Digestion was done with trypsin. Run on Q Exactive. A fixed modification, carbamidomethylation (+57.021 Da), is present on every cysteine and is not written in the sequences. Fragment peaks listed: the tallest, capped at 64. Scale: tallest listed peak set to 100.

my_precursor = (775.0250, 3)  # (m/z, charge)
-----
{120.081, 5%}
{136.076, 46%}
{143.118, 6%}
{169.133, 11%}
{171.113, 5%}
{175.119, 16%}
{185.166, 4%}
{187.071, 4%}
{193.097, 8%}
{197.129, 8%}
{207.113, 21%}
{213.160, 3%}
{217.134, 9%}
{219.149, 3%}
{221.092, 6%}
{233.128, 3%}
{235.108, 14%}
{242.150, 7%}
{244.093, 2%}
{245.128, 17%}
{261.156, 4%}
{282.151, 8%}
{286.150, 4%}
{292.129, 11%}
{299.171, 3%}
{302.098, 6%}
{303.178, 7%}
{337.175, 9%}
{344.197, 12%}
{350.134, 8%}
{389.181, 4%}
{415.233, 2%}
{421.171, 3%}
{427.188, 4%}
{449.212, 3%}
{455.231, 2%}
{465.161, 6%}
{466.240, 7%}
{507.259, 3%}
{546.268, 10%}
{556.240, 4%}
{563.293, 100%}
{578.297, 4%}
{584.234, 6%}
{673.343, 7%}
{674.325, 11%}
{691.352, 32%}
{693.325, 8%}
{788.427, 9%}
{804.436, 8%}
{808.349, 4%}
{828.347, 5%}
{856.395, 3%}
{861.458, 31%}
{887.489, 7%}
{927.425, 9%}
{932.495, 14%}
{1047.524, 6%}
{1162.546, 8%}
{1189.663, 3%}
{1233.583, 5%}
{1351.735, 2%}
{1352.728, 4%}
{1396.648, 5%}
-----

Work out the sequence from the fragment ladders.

The precursor has m/z 775.0250 and charge 3+, which gives a neutral mass of 2322.053 Da.

With water plus a proton (19.018) as the starting point, the y ladder from the C-terminus reads:
y1 175.119: +156.101 = R
y2 303.178: +128.059 = Q
y3 466.240: +163.062 = Y
y4 563.293: +97.053 = P
y5 691.352: +128.059 = Q
y6 804.436: +113.084 = L/I
y7 861.458: +57.022 = G
y8 932.495: +71.037 = A
y9 1047.524: +115.029 = D
y10 1162.546: +115.022 = D
y11 1233.583: +71.037 = A
y12 1396.648: +163.065 = Y
From the last y ion to the intact peptide (MH+): 926.41 = a gap (residues unknown)

b series, N-terminal end first, starting from the mass of a proton (1.007):
b2 235.108: +234.101 = a gap that may be A + Y, or F + S, or H + P (this step gives no order)
b3 292.129: +57.021 = G
b5 584.234: +292.105 = a gap that may be E + Y (this step gives no order)
b 927.425: +343.191 = a gap (residues unknown)

What the steps support is <234.101>G<292.105><343.191>YADDAGLQPYQR; they leave the rest open. Mass does not tell L from I, so L stands for either.

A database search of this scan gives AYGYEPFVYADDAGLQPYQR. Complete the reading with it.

234.101 = AY (calculated 234.100)
292.105 = YE (calculated 292.106)
343.191 = PFV (calculated 343.190)
Total: 2322.059 Da calculated, 2322.053 Da from the precursor.

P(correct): 99%
Fragment ions: y4 = 563.293; imm. Y = 136.076; y5 = 691.352; y7 = 861.458; a2 = 207.113; internal PF = 245.128; y1 = 175.119; y8 = 932.495; b2 = 235.108; internal PFV = 344.197; b3 = 292.129; y5-NH3 = 674.325; y4-NH3 = 546.268; internal PF-CO = 217.134; b8 = 927.425; internal YG-CO = 193.097; y6 = 804.436; internal PFVYAD = 693.325; y10 = 1162.546; internal GYE = 350.134; y4++ = 282.151; y3 = 466.240; internal LQ = 242.150; y2 = 303.178; internal YG = 221.092; internal YADD = 465.161; y9 = 1047.524; b5 = 584.234; internal GL-CO = 143.118; internal ADD = 302.098; y12 = 1396.648; imm. F = 120.081; internal GL = 171.113; y11 = 1233.583; internal QPY = 389.181; internal PFVYA = 578.297; y2-NH3 = 286.150; a5 = 556.240; internal AD = 187.071; internal PFVY = 507.259; internal GLQ = 299.171; y3-NH3 = 449.212; internal DAG = 244.093